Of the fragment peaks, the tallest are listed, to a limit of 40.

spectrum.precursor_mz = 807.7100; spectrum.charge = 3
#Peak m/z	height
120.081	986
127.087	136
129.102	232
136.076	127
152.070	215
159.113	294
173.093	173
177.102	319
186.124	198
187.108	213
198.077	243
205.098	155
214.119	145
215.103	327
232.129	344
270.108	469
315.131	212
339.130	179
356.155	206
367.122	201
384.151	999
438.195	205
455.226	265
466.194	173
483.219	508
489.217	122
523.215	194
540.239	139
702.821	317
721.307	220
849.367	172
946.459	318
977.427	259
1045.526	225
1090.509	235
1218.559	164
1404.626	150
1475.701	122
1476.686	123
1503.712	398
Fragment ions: 384.15 is internal PGDN, 120.08 is immonium F, 483.22 is internal PGDNV, 270.11 is internal PGD, 1503.71 is b13, 232.13 is y2, 215.10 is y2-NH3, 702.82 is b12++, 159.11 is a2, 977.43 is b8, 1090.51 is b9, 721.31 is b6, 187.11 is b2, 315.13 is internal QEG, 849.37 is b7, 1218.56 is b10, 1404.63 is b12, 214.12 is y2-H2O, 540.24 is internal PGDNVG, 1475.70 is a13, 489.22 is b8++
Rank 1: SVEMHHQQLQEGVPGDNVGFNV - probable
Modified residues: none | Bonds covered: 9 of 21 | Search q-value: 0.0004 | Neutral mass: 2420.108 Da | Order taken from the database: S1-V2, E3-H6, E11-G12, P14-F20, N21-V22

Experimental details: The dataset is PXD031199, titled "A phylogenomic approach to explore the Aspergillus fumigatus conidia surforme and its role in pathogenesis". Sample conditions: material: conidial surface peptides (trypsin shaving); medium: potato dextrose agar. The proteins had been digested by trypsin. Source instrument: Q Exactive HF.